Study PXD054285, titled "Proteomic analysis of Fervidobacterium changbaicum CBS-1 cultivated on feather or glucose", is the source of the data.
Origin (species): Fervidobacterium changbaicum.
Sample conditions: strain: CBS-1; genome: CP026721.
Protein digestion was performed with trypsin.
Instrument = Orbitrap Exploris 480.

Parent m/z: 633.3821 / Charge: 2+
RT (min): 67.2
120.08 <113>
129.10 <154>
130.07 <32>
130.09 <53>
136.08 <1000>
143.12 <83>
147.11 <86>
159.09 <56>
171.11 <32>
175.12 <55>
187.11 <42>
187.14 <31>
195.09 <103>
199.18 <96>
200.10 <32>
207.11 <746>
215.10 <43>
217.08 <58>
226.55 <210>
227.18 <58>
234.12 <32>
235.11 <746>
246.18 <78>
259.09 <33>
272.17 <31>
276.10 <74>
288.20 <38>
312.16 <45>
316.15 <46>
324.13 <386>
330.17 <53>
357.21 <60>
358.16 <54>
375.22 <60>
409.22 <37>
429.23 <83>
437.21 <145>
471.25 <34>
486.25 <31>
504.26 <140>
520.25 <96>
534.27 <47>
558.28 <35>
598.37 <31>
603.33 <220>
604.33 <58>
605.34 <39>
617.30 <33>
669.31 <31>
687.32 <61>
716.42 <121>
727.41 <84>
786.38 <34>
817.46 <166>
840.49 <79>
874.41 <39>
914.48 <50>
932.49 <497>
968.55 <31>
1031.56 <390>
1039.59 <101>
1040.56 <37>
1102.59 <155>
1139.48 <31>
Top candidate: LIAQIEVINPR (likely, 75%)
Assignments: y1 (175.12); y2 (272.17); y5 (598.37); y6 (727.41); y7 (840.49); y8 (968.55); y9 (1039.59); b2 (227.18); a2 (199.18)